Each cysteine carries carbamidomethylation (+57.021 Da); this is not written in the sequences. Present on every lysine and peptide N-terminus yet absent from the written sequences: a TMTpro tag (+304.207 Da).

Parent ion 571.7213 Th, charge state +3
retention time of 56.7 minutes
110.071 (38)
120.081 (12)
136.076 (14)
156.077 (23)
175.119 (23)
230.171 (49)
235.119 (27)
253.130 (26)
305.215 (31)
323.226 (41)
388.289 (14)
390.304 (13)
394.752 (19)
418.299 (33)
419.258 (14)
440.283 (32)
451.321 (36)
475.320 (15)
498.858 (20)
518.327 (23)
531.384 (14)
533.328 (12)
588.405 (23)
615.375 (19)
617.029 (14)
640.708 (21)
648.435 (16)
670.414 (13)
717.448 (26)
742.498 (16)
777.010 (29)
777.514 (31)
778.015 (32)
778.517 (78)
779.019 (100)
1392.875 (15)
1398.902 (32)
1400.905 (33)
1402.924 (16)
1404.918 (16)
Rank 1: IIADIKK, 70% / LAVEIKK, 15% / anything else, 15%
Observed mass: 1712.142 Da
Peak identities for the leading candidate:
* 451.321 = y1
* 498.858 = y3++
* 648.435 = y6++
* 418.299 = b1
* 531.384 = b2
* 717.448 = b4
* 390.304 = a1
* 305.215 = tag ion

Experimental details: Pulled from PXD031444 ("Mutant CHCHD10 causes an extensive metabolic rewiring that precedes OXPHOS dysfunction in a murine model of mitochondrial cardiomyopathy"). The specimen is from Mus musculus. Conditions of this sample: material: heart. Digested with trypsin. Fragment spectra were generated by HCD and measured on Orbitrap Fusion Lumos.